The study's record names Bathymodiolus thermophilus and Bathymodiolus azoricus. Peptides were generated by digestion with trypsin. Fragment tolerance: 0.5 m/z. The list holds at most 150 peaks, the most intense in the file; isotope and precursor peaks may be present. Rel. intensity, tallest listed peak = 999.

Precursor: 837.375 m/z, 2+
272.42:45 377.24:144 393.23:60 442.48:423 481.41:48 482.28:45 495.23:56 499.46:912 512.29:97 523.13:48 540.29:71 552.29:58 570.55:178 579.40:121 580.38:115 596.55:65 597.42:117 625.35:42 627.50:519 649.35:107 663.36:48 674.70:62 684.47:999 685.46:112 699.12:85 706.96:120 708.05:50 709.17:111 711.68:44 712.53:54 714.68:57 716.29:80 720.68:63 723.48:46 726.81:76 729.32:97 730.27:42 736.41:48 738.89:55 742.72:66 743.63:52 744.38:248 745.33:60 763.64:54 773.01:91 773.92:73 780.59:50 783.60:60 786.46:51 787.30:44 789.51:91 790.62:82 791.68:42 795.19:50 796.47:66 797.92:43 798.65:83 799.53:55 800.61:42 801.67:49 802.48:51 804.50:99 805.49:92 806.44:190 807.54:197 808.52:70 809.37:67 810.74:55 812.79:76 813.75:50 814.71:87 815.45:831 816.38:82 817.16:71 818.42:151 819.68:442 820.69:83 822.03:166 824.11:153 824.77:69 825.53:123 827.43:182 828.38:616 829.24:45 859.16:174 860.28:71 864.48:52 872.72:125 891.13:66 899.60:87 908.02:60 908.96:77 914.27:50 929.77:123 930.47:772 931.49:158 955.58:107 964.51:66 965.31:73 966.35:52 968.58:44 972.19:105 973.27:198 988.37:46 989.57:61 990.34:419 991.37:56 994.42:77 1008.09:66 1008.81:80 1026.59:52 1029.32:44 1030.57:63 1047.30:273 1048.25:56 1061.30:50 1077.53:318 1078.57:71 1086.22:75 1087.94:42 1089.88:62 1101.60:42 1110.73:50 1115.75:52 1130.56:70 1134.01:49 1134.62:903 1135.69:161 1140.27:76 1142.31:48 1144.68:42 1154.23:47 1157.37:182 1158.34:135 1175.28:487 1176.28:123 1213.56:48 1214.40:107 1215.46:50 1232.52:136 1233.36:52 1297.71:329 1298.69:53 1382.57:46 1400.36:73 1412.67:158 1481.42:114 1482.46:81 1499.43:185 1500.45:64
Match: FNDYGFDMGGAGPAVR (99%)
Elemental formula: C74H104N20O23S
Matched intensity: 58%
Bonds covered: 11 of 15
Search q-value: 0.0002
Ion assignments:
| m/z | ion |
|---|---|
| 442.48 | y4 |
| 499.46 | y5 |
| 570.55 | y6 |
| 627.50 | y7 |
| 684.47 | y8 |
| 815.45 | y9 |
| 930.47 | y10 |
| 1077.53 | y11 |
| 1134.62 | y12 |
| 1297.71 | y13 |
| 649.35 | y13^2 |
| 1412.67 | y14 |
| 706.96 | y14^2 |
| 377.24 | b3 |
| 540.29 | b4 |
| 597.42 | b5 |
| 744.38 | b6 |
| 859.16 | b7 |
| 990.34 | b8 |
| 1047.30 | b9 |
| 1175.28 | b11 |
| 1232.52 | b12 |
| 481.41 | y5-H2O |
| 579.40 | b5-H2O |
| 973.27 | b8-NH3 |
| 1157.37 | b11-H2O |
| 1214.40 | b12-H2O |
| 1382.57 | b14-H2O |
| 512.29 | a4 |
| 716.29 | a6 |
| 828.38 | p-H2O^2 |
| 685.46 | y8 M+1 |
| 745.33 | b6 M+1 |
| 816.38 | y9 M+1 |
| 860.28 | b7 M+1 |
| 931.49 | y10 M+1 |
| 991.37 | b8 M+1 |
| 1048.25 | b9 M+1 |
| 1078.57 | y11 M+1 |
| 1135.69 | y12 M+1 |
| 1158.34 | b11-H2O M+1 |
| 1176.28 | b11 M+1 |
| 1233.36 | b12 M+1 |
| 1298.69 | y13 M+1 |